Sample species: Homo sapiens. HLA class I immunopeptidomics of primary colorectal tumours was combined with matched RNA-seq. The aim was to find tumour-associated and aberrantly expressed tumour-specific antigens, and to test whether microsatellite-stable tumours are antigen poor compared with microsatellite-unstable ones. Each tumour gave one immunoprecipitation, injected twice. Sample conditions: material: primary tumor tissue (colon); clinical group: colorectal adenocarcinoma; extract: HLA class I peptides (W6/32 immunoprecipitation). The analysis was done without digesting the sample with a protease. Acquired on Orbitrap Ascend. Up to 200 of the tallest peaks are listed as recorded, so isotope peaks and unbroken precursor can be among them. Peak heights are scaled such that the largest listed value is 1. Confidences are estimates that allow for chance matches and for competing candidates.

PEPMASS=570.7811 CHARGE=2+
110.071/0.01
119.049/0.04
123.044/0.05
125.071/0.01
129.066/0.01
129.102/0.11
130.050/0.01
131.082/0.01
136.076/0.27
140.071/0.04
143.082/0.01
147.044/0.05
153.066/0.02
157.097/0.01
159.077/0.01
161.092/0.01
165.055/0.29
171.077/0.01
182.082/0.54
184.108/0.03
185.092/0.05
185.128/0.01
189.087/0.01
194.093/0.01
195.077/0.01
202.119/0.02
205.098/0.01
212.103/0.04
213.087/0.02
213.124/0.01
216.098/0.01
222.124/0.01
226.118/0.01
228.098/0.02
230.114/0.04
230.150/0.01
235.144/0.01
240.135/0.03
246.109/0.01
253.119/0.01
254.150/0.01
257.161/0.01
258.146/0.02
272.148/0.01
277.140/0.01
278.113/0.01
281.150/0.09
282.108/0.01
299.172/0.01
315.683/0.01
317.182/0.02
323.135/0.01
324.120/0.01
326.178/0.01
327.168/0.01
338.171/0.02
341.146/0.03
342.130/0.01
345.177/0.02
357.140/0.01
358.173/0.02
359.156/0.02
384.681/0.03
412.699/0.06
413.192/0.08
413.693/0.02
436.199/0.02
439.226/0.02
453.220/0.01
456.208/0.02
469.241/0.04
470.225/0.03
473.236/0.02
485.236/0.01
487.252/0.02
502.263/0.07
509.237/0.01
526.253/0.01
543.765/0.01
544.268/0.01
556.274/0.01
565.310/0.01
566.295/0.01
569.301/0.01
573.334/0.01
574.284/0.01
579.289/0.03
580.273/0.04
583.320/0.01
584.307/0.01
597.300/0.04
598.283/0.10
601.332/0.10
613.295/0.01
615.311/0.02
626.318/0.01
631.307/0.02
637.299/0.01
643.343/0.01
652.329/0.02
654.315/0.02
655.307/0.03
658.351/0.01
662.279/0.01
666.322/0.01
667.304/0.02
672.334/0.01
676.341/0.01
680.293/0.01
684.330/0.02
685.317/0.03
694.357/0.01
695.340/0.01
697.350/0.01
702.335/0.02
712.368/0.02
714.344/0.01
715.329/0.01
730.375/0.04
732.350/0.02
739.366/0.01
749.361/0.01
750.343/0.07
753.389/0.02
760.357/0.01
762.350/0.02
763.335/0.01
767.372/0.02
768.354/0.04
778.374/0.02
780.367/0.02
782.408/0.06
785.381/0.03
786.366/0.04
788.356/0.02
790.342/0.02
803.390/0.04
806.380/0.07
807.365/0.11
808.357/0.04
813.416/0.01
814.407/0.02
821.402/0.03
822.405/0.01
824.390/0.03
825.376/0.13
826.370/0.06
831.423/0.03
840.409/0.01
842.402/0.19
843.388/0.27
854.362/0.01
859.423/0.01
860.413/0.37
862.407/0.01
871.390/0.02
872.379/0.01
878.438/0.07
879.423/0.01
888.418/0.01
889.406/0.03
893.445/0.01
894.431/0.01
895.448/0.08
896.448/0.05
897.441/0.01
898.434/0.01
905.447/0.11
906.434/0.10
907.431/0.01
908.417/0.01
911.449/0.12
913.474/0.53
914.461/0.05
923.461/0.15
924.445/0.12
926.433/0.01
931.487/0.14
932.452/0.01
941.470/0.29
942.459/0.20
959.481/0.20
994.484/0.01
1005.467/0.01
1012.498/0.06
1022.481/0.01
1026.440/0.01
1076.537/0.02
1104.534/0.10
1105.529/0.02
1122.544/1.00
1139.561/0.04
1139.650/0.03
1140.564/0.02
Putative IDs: {"QTEKQSTGVY": 0.99}
Monoisotopic mass: 1139.5459 Da | Error: +1.6 ppm | Explained intensity: 42% | Bonds covered: 8 of 9 | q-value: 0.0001 | Protein: Leiomodin-1 (LMOD1, P29536) | Location: 54-63 | Taxon: Homo sapiens
Explained peaks: y1 at 182.082, b8 at 860.413, b9-H2O at 941.470, b8-NH3 at 843.388, imm Y at 136.076, b9-NH3 at 942.459, b9 at 959.481, b8-H2O at 842.402, a9 at 931.487, y8 at 911.449, internal-GV-CO at 129.102, b5-NH3 at 598.283, y2 at 281.150, y7 at 782.408, y9 at 1012.498, b7-NH3 at 786.366, b5-H2O at 597.300, b7 at 803.390, b2-H2O at 212.103, b2 at 230.114, b4-H2O at 469.241, b6-NH3 at 685.317, b7-H2O at 785.381, b3-H2O at 341.146, b4-NH3 at 470.225, internal-EK-H2O at 240.135, b2-NH3 at 213.087, internal-STGV at 345.177, b4 at 487.252, internal-STG-H2O at 228.098, internal-EKQS at 473.236, internal-EK at 258.146, b6-H2O at 684.330, a2 at 202.119, y6 at 654.315, b5 at 615.311, b3 at 359.156, y3 at 338.171, y8-H2O at 893.445, internal-GV at 157.097, y5 at 526.253, internal-ST-H2O at 171.077, internal-TG at 159.077, internal-ST-CO at 161.092, b3-NH3 at 342.130, internal-ST at 189.087, internal-TG-CO at 131.082, internal-EK-CO at 230.150, y8-NH3 at 894.431, internal-QS at 216.098, internal-KQ at 257.161, internal-STG at 246.109, y9-H2O at 994.484